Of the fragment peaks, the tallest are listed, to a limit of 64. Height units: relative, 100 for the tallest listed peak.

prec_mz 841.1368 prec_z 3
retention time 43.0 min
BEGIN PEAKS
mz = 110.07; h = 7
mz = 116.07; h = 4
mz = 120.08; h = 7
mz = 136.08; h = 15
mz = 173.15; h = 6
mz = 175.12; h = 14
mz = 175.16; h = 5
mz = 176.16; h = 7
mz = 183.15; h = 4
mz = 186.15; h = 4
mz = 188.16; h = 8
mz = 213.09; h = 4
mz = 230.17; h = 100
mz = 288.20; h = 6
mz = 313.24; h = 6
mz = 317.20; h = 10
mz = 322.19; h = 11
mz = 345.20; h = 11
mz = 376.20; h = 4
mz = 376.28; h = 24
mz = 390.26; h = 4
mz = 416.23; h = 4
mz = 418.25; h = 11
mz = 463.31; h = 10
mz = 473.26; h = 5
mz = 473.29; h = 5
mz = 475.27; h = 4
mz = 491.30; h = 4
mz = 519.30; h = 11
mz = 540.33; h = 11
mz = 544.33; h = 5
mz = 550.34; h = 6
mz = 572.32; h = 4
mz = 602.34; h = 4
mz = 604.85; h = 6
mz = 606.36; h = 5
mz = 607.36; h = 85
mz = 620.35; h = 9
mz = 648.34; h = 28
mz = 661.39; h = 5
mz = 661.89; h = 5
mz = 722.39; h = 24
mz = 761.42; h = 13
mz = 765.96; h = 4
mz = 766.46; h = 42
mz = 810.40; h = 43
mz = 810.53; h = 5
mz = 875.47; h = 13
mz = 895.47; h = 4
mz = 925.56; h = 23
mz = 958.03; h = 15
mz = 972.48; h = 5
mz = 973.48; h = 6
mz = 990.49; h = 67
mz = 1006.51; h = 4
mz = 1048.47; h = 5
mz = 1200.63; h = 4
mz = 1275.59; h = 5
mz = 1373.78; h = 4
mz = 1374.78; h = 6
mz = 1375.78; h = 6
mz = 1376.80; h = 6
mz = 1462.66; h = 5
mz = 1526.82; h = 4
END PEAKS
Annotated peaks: y1 = 376.28, y2 = 463.31, y3 = 550.34, y4 = 607.36, y5 = 722.39, y6^2 = 540.33, y7^2 = 604.85, y8^2 = 661.39, y10^2 = 766.46, b1 = 317.20, b2 = 418.25, b3 = 519.30, b4 = 648.34, b5 = 761.42, b6 = 875.47, b7 = 990.49, b9 = 1200.63, b13^2 = 958.03, b7-H2O = 972.48, b7-NH3 = 973.48, a2 = 390.26, a3 = 491.30, a4 = 620.35, DP internal = 213.09, K[TMT6plex]N[Deamidated] internal = 473.29, EK[TMT6plex]N[Deamidated] internal = 602.34, PLIEK[TMT6plex] internal = 810.53, PLIEK[TMT6plex]N[Deamidated] internal = 925.56, tag ion = 230.17, y8^2+i = 661.89
Call: [TMT6plex]-STTELNDPLIEK[TMT6plex]N[Deamidated]GSSK[TMT6plex]
Confidence in the match: 0.99
Not ruled out: none found
Precursor error: -0.2 ppm; Explained intensity: 70%; Cleavages seen: 15 of 16; Source protein: LIM domain only 7 (Lmo7, A0AAQ4VMW3); Measured neutral mass: 2520.389 Da; Order not shown by the fragments: P8-L9

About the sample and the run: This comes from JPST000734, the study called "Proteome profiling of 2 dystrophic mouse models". The specimen is from Mus musculus. The sample: strain: C57BL/6 background; material: tibialis anterior muscle; health: mixed: healthy and Duchenne muscular dystrophy models; time: 16 weeks of age; multiplexed genotypes: wild type, mdx, mdx52 (3 mice each); fraction: IEF fraction 31. Enzyme: trypsin. Measured on Q Exactive (HCD).